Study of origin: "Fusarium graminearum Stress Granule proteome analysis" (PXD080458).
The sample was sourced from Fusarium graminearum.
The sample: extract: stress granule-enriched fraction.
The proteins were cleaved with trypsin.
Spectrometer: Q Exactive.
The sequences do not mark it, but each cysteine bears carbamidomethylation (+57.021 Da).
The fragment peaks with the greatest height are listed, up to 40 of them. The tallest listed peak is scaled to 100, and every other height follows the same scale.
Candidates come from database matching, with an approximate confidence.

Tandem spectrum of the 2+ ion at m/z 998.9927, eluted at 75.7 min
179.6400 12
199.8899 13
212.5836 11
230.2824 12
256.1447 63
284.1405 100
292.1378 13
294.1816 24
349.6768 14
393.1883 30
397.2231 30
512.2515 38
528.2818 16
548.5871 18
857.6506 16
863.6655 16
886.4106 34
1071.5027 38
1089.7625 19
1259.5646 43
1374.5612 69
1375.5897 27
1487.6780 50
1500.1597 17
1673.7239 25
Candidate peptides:
- LLPWLDGMLDADEAYFK (fairly confident)
PTMs: none; Theoretical neutral mass: 1995.9652 Da; Matched intensity: 32%; Bonds covered: 5 of 16; From protein: Fructose-bisphosphate aldolase (FUG_LOCUS55383, A0A2H3FZY5); Species: Gibberella zeae; Precursor neutral mass: 1995.971 Da
Matched peaks:
179.6400 12 ?
199.8899 13 ?
212.5836 11 ?
230.2824 12 ?
256.1447 63 ?
284.1405 100 ?
292.1378 13 ?
294.1816 24 y2
349.6768 14 ?
393.1883 30 ?
397.2231 30 internal LPW
512.2515 38 internal PWLD
528.2818 16 y4
548.5871 18 ?
857.6506 16 ?
863.6655 16 ?
886.4106 34 ?
1071.5027 38 y9
1089.7625 19 ?
1259.5646 43 y11
1374.5612 69 ?
1375.5897 27 ?
1487.6780 50 y13
1500.1597 17 ?
1673.7239 25 ?